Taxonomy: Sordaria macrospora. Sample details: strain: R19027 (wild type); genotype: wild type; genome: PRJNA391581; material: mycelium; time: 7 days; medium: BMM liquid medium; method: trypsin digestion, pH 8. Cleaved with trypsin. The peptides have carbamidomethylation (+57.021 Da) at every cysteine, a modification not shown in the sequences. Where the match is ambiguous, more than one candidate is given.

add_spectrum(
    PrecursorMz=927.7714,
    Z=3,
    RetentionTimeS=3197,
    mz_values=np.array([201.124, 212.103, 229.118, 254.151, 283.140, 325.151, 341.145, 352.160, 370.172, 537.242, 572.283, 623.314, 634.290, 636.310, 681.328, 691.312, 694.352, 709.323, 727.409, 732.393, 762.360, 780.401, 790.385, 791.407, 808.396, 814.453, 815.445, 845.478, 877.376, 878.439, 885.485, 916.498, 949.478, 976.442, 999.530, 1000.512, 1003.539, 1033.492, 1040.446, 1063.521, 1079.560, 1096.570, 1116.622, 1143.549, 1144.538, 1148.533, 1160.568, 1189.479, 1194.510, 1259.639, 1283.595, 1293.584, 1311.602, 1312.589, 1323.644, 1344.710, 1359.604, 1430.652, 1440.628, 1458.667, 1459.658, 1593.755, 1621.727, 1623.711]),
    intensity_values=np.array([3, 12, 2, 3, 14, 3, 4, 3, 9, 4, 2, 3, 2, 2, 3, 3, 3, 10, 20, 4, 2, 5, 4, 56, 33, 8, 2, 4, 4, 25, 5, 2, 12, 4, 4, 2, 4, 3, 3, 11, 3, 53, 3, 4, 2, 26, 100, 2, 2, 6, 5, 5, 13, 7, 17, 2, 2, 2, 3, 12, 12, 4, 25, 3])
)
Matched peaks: y5 = 623.314 | y6 = 694.352 | y7 = 791.407 | y8 = 878.439 | y9 = 949.478 | y10 = 1063.521 | y11 = 1160.568 | y12 = 1323.644 | b8 = 709.323 | b9 = 808.396 | b12 = 1148.533 | b13 = 1311.602 | b14 = 1458.667 | b15 = 1621.727 | y7-64 = 727.409 | y11-64 = 1096.570 | y11-17 = 1143.549 | y11-17(2+) = 572.283 | y12-64 = 1259.639 | b3-18 = 254.151 | b8-18 = 691.312 | b9-18 = 790.385 | b13-18 = 1293.584 | a8 = 681.328 | a9 = 780.401 | a13 = 1283.595 | TV internal = 201.124 | PN internal = 212.103 | PNA internal = 283.140 | PQD internal = 341.145 | PNAS internal = 370.172 | b14 13C = 1459.658
Putative peptide: ATVGEGGHVPQDYFYPNASPASTM[Oxidation]LR, high, 99%
PTMs: oxidation on M24
Precursor error: +2.1 ppm
Share of listed intensity explained: 84%
Backbone bonds with an ion: 12 of 25
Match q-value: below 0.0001